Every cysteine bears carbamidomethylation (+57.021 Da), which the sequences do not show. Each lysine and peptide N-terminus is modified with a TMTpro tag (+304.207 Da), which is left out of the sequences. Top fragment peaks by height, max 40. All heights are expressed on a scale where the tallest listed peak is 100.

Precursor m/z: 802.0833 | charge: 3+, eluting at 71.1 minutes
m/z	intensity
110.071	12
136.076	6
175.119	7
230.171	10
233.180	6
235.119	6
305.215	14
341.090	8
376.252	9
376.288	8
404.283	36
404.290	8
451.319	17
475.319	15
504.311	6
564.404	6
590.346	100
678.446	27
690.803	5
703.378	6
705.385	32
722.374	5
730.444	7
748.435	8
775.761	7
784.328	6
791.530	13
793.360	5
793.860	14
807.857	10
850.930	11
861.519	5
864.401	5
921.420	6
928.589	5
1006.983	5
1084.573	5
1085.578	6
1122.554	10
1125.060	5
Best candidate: AQSNPY[Phospho]YNGPHLNLK
Confidence: 0.50
Not ruled out: AQSNPYY[Phospho]NGPHLNLK (0.45)
Positional isomers that this scan does not fully resolve.
Protein match: LIM domain only protein 7 (LMO7, Q8WWI1) | Position in protein: 180-194
Peak assignments (top candidate):
* 590.35 = y8-NH3++
* 705.39 = b4
* 678.45 = y3
* 451.32 = y1
* 305.22 = tag ion
* 791.53 = y4
* 110.07 = immonium H
* 376.25 = b1
* 341.09 = internal-PY[Phospho]
* 564.40 = y2
* 235.12 = internal-PH
* 136.08 = immonium Y
* 504.31 = b2
* 928.59 = y5

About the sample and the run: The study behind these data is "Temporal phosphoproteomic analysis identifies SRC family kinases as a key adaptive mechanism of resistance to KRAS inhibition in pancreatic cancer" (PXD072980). The sample comes from Homo sapiens. Sample conditions: strain: SU.86.86; material: pancreatic cancer cells. Protease used: trypsin. Tandem mass spectra were obtained on Orbitrap Exploris 480 by means of HCD fragmentation.